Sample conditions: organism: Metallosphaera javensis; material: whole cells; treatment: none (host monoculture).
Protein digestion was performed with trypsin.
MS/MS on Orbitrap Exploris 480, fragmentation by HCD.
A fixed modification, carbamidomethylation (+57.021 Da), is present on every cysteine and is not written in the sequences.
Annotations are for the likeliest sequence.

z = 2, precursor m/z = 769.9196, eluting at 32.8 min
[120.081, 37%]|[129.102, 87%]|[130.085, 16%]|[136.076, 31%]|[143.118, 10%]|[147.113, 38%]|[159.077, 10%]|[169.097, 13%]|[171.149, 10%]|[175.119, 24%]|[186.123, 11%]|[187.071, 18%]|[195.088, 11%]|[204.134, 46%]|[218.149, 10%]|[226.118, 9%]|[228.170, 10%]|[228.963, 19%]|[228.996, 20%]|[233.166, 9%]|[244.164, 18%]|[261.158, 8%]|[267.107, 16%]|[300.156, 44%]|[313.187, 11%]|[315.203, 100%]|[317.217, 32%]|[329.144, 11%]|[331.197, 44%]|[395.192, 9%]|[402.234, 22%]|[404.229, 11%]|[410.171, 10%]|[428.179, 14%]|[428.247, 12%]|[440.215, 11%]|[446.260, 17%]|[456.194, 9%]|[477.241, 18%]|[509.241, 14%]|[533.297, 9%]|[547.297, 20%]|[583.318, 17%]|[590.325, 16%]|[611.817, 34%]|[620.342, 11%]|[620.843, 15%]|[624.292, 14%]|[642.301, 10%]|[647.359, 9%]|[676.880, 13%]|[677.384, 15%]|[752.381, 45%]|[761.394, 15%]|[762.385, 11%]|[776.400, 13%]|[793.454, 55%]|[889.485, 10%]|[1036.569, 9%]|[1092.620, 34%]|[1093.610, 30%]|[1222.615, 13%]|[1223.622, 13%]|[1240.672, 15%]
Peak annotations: imm. F (120.081); y1-H2O (129.102); y1-NH3 (130.085); y1 (147.113); a2 (159.077); y2-H2O (186.123); b2 (187.071); y2 (204.134); b3 (300.156); y3 (317.217); y4-H2O (428.247); y4 (446.260); int(PLHE) (477.241); b10²⁺ (547.297); y5 (583.318); int(PLHEI) (590.325); b11²⁺ (611.817); y11²⁺ (620.342); y11²⁺+i (620.843); y12²⁺ (676.880); y12²⁺+i (677.384); precursor-NH3²⁺ (761.394); y7 (793.454); y10 (1092.620); b11 (1222.615); b11+i (1223.622)
Match: ADLFGNKPLHEIGK
How sure: 0.99
Modifications: none
Calculated monoisotopic mass: 1537.8253 Da
Matched intensity: 50%
Bond coverage: 9 of 13
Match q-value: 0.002
Precursor neutral mass: 1537.825 Da
Order taken from the database: A1-D2, G5-K7, P8-L9